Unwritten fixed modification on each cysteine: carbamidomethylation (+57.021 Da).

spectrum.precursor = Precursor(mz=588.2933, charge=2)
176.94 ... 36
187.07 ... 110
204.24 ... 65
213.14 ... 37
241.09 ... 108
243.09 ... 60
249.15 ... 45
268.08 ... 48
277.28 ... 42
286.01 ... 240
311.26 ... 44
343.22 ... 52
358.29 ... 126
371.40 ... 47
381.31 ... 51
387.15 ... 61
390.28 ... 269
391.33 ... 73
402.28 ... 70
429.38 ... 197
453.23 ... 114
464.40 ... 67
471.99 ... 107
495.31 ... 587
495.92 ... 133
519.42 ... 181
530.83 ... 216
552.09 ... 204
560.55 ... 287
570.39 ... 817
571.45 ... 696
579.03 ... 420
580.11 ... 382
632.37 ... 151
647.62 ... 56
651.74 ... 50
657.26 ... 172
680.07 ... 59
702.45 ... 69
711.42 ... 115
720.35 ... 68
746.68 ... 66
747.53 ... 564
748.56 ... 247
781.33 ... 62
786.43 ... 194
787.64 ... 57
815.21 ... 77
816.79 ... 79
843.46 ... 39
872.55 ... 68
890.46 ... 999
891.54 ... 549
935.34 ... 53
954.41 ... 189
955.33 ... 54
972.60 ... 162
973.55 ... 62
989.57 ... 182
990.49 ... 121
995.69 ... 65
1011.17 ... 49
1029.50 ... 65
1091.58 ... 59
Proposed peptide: DAVE[+14.0157]DLESVGK
Estimated confidence: very likely, 90%
PTMs: methylation on E4 | Chemical formula: C49H82N12O21 | Calculated monoisotopic mass: 1174.5717 Da | Precursor error: +0.3 ppm | Bond coverage: 9 of 10 | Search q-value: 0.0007 | Taxon: Homo sapiens
Peak assignments: 187.07 -> b2, 204.24 -> y2, 268.08 -> b3-H2O, 286.01 -> b3, 390.28 -> y4, 391.33 -> y4+i, 429.38 -> b4, 495.31 -> y9²⁺, 519.42 -> y5, 530.83 -> y10²⁺, 579.03 -> prec-H2O²⁺, 632.37 -> y6, 657.26 -> b6, 747.53 -> y7, 748.56 -> y7+i, 786.43 -> b7, 872.55 -> y8-H2O, 890.46 -> y8, 891.54 -> y8+i, 954.41 -> b9-H2O, 955.33 -> b9-H2O+i, 972.60 -> b9 or y9-NH3, 989.57 -> y9, 990.49 -> y9+i, 1029.50 -> b10

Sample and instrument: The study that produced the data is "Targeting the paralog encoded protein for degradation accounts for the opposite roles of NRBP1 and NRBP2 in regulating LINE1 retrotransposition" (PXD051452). Biological source: Homo sapiens. Experimental condition: strain: MCF-7; material: cells; extract: immunoprecipitate, in-gel trypsin digest. For digestion, trypsin was used. Fragment m/z values are accurate only to about 0.5.